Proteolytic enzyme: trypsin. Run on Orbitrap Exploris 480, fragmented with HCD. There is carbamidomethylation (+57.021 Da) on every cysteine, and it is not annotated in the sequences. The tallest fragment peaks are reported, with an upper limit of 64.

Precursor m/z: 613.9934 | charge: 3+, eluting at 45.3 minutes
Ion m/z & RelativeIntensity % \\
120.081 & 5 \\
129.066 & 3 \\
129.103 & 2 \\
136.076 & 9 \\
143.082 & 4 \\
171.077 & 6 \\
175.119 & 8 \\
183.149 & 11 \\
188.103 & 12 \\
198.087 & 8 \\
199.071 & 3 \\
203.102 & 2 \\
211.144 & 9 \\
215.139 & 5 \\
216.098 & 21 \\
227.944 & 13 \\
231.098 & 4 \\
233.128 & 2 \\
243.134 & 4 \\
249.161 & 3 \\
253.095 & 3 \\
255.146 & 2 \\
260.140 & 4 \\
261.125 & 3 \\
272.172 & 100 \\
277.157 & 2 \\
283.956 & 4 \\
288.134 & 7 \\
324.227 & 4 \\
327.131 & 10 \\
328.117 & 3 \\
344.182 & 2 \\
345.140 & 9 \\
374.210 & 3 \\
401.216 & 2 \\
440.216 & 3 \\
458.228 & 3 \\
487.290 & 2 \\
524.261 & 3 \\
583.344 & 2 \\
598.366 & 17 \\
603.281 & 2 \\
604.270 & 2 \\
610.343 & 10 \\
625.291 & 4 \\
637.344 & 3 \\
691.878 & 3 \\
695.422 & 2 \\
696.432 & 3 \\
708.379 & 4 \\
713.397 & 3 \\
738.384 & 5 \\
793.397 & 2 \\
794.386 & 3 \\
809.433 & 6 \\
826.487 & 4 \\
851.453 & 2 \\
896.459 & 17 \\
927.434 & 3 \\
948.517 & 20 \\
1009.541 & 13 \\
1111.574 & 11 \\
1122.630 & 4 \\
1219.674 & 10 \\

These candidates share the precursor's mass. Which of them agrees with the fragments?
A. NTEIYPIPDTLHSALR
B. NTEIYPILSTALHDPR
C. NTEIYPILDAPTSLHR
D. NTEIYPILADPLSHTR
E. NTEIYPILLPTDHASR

Pick B, NTEIYPILSTALHDPR.

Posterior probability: 0.99
Fragment matches: y_1 175.119 | y_2 272.172 | y_4 524.261 | y_5 637.344 | y_6 708.379 | y_7 809.433 | y_8 896.459 | y_9 1009.541 | y_10 1122.630 | y_11 1219.674 | y_11^2 610.343 | y_12^2 691.878 | b_2 216.098 | b_3 345.140 | b_4 458.228 | y_2-NH3 255.146 | b_2-H2O 198.087 | b_2-NH3 199.071 | b_3-H2O 327.131 | b_3-NH3 328.117 | b_4-H2O 440.216 | b_5-H2O 603.281 | b_5-NH3 604.270 | a_2 188.103 | internal PI-CO 183.149 | internal TE-CO 203.102 | internal PI 211.144 | internal EI-CO 215.139 | internal TE 231.098 | internal YP-CO 233.128 | internal EI 243.134 | internal IY-CO 249.161 | internal HD 253.095 | internal YP 261.125 | internal IY 277.157 | internal PIL 324.227 | internal TEI 344.182 | internal IYP 374.210 | internal IYPI 487.290 | internal PILSTA 583.344 | imm. Y 136.076